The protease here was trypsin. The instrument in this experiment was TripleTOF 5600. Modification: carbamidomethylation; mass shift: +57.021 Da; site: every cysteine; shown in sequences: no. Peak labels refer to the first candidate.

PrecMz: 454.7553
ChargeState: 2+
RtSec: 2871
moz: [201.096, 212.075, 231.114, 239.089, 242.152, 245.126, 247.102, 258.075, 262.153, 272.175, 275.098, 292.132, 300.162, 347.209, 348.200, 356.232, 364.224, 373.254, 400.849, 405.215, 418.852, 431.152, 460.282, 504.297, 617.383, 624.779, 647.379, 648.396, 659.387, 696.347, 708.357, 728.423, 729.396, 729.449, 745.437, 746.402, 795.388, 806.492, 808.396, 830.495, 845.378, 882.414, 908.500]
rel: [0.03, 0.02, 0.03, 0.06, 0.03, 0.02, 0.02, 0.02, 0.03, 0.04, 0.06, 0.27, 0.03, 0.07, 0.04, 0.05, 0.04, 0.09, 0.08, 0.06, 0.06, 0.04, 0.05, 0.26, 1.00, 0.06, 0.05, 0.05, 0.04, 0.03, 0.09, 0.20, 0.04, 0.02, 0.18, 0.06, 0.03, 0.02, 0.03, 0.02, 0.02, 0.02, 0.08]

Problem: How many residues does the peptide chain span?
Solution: Peptide length = 7 residues.

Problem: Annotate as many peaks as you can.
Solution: 242.15 = internal-QL, 275.10 = b2-NH3, 292.13 = b2, 356.23 = y3-NH3, 373.25 = y3, 405.22 = b3, 504.30 = y4, 617.38 = y5, 728.42 = y6-NH3, 745.44 = y6, 908.50 = p

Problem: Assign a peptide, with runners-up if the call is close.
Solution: YQLMVVR (0.98)